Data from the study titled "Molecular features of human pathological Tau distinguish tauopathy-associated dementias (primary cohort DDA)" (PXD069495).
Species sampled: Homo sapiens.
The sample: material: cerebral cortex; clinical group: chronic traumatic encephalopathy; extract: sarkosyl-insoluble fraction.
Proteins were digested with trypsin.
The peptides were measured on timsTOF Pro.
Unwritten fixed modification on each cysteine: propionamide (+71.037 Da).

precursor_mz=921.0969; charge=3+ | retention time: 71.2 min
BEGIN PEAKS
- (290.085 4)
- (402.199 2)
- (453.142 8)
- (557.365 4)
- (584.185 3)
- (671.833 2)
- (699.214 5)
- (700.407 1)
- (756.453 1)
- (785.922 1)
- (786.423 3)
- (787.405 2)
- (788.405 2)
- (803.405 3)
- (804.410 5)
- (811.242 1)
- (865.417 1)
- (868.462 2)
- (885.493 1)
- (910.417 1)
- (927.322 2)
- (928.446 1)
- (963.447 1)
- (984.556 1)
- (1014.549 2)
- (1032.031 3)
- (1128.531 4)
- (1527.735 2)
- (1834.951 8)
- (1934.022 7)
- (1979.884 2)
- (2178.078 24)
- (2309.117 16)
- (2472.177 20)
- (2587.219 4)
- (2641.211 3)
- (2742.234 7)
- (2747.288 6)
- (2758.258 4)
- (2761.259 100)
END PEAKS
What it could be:
* CDYMDEVTYGELEKEEAQPIVTK (confidence 99%)
Chemical formula: C119H185N27O44S2; Theoretical neutral mass: 2760.2510 Da; Precursor error: +6.5 ppm; Matched intensity: 80%; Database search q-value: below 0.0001; Neutral mass: 2760.269 Da; Order taken from the database: T8-Y9, G10-K14, A17-Q18, P19-K23
Fragment assignments:
BEGIN PEAKS
- (290.085 4) = b2
- (402.199 2) = none
- (453.142 8) = b3
- (557.365 4) = y5
- (584.185 3) = b4
- (671.833 2) = none
- (699.214 5) = b5
- (700.407 1) = none
- (756.453 1) = y7
- (785.922 1) = y14^2+
- (786.423 3) = none
- (787.405 2) = none
- (788.405 2) = none
- (803.405 3) = none
- (804.410 5) = none
- (811.242 1) = none
- (865.417 1) = none
- (868.462 2) = y8-NH3
- (885.493 1) = y8
- (910.417 1) = none
- (927.322 2) = b7
- (928.446 1) = none
- (963.447 1) = none
- (984.556 1) = none
- (1014.549 2) = y9
- (1032.031 3) = y18^2+
- (1128.531 4) = none
- (1527.735 2) = none
- (1834.951 8) = y16
- (1934.022 7) = y17
- (1979.884 2) = none
- (2178.078 24) = y19
- (2309.117 16) = y20
- (2472.177 20) = y21
- (2587.219 4) = y22
- (2641.211 3) = none
- (2742.234 7) = none
- (2747.288 6) = none
- (2758.258 4) = none
- (2761.259 100) = precursor
END PEAKS